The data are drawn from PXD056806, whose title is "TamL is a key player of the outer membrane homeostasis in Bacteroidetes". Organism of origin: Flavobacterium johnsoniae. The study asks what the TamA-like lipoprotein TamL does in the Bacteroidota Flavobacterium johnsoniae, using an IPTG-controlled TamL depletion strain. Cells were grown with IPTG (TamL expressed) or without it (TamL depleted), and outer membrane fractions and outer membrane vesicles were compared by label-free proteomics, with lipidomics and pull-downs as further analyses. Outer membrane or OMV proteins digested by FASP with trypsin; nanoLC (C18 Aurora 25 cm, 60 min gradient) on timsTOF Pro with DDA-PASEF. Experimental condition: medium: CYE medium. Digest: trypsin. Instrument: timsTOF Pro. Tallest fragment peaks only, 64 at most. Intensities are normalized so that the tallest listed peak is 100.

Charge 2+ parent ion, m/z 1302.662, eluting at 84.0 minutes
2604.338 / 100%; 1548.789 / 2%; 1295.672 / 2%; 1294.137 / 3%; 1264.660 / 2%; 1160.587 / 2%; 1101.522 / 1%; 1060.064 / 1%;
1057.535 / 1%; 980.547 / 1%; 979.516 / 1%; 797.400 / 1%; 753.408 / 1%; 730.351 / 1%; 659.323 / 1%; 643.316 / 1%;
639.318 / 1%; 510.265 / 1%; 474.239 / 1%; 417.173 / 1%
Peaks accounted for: 1548.789 -> y14 | 797.400 -> b8-H2O | 1294.137 -> p-NH3(2+) | 2604.338 -> p
Putative peptide: VWSNSGAIIQDLGDGILNLEFQSK, probability 0.60; other, probability 0.40
Measured neutral mass: 2603.309 Da